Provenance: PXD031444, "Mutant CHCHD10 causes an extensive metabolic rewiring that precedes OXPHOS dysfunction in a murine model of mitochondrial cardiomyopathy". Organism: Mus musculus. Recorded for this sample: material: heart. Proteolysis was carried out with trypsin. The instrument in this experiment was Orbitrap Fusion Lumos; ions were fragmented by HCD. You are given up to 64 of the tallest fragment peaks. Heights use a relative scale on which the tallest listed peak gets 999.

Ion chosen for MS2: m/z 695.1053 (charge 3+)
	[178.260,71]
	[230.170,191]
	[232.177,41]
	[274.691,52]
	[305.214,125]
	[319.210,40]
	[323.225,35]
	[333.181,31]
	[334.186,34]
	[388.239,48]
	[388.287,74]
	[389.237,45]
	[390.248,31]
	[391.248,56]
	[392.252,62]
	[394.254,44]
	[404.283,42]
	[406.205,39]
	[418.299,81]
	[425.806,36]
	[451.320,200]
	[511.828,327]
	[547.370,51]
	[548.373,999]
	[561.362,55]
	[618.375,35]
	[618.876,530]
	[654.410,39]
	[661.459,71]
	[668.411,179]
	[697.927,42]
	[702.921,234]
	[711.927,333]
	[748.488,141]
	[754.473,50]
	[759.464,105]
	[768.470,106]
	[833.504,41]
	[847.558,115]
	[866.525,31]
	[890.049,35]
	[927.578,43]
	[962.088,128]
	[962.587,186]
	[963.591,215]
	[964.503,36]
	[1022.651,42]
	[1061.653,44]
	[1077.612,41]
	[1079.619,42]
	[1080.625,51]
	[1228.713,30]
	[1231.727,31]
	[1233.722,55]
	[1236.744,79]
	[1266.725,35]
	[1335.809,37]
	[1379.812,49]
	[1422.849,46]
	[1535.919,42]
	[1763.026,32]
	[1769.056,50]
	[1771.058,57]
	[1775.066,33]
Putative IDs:
- (tmtpro)-LK(tmtpro)GDVDVSLPK(tmtpro) 0.99
Mods: a TMTpro tag on the N-terminus, a TMTpro tag on K2 and a TMTpro tag on K11
Formula: C76[13C]21H166N16[15N]6O26
Precursor error: +3.4 ppm
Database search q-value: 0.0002
Organism: Mus musculus
Residues whose order the peaks leave open: G3-D4
Assigned peaks:
274.69: y2^2
305.21: tag ion
418.30: b1
425.81: b2^2
451.32: y1
511.83: b4^2
548.37: y2
561.36: b5^2
618.88: b6^2
661.46: y3
668.41: b7^2
702.92: b8-H2O^2
711.93: b8^2
748.49: y4
759.46: b9-H2O^2
768.47: b9^2
833.50: y10^2
847.56: y5
962.59: y6
963.59: y6 isotope
1022.65: b4
1061.65: y7
1236.74: b6
1335.81: b7
1422.85: b8
1535.92: b9